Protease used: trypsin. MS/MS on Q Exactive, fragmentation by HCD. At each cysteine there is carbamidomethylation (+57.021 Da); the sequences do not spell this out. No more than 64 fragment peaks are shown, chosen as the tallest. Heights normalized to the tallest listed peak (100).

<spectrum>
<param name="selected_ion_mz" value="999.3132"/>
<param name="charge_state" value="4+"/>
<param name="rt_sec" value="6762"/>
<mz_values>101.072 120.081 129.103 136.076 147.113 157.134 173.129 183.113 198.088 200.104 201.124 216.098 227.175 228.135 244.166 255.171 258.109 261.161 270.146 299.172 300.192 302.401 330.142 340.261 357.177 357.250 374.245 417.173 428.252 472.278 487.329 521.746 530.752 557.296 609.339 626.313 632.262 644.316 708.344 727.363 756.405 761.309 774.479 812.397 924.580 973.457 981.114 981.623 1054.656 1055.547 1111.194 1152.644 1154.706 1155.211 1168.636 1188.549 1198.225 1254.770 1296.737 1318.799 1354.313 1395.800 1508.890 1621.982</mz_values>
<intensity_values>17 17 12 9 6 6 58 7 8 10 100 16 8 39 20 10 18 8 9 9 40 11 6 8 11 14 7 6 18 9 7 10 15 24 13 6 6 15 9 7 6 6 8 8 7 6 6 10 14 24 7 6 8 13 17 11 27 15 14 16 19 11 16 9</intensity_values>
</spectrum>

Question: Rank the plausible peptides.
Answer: {"SLVQESTGGNSQVAGAISSLFILLIIVKLGELFHDLPK": "very high, 99%"}

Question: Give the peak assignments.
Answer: 147.113 y1+, 244.166 y2+, 357.250 y3+, 472.278 y4+, 609.339 y5+, 756.405 y6+, 1055.547 y9+, 1168.636 y10+, 1296.737 y11+, 1395.800 y12+, 1508.890 y13+, 1621.982 y14+, 924.580 y16++, 981.114 y17++, 1054.656 y18++, 1111.194 y19++, 1154.706 y20++, 1198.225 y21++, 1254.770 y22++, 1318.799 y24++, 1354.313 y25++, 201.124 b2+, 300.192 b3+, 428.252 b4+, 557.296 b5+, 973.457 b10+, 1188.549 b12+, 129.103 y1-H2O+, 183.113 b2-H2O+, 626.313 b6-H2O+, 727.363 b7-H2O+, 173.129 a2+, 198.088 int(SQ-H2O), 200.104 int(AGA), 216.098 int(SQ), 227.175 int(IL), 228.135 int(VQ), 258.109 int(QE), 261.161 int(LF), 299.172 int(QVA), 330.142 int(NSQ), 340.261 int(ILL), 357.177 int(VQE), 374.245 int(LFI), 487.329 int(LFIL), 101.072 imm. Q, 120.081 imm. F, 981.623 y17++ M+1, 1155.211 y20++ M+1